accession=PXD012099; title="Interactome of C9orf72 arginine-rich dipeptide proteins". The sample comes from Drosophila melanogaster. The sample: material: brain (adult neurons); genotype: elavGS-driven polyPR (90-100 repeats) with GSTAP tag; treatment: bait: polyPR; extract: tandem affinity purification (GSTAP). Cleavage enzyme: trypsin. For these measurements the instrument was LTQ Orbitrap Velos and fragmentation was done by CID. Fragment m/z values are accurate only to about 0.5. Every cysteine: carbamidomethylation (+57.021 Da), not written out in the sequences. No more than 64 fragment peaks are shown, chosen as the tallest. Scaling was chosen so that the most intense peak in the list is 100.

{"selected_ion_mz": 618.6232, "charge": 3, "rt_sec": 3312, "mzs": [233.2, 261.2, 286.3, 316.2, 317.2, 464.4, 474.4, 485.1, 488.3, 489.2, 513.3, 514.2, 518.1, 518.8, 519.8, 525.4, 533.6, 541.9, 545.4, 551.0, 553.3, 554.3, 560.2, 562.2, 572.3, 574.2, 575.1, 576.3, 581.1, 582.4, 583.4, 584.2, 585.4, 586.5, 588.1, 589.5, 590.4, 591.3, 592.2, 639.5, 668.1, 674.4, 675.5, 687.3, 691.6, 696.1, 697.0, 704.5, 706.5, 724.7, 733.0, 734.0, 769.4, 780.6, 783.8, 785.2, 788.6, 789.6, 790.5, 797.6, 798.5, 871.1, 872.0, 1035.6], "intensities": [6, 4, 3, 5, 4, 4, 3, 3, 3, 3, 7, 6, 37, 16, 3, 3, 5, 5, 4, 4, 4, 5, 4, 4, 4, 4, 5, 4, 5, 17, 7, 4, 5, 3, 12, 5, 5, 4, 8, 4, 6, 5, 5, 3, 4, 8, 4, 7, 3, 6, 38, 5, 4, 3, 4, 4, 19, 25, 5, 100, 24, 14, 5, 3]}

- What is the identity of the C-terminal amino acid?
  Residue: lysine (K).

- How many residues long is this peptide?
  16 residues.

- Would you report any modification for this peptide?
  No, there is none to report.

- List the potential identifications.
  LFEGGWDEISKDSNEK, 0.99

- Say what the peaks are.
  592.2 y(5)
525.4 y(9)++
797.6 y(14)++
871.1 y(15)++
261.2 b(2)
788.6 y(14)-H2O++
233.2 a(2)
733.0 y(13)++ or b(13)++

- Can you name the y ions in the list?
  y5, y9, y14 and y15.

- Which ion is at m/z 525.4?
  m/z 525.4, ion y(9)++, the last 9 residues (EISKDSNEK), charge 2+.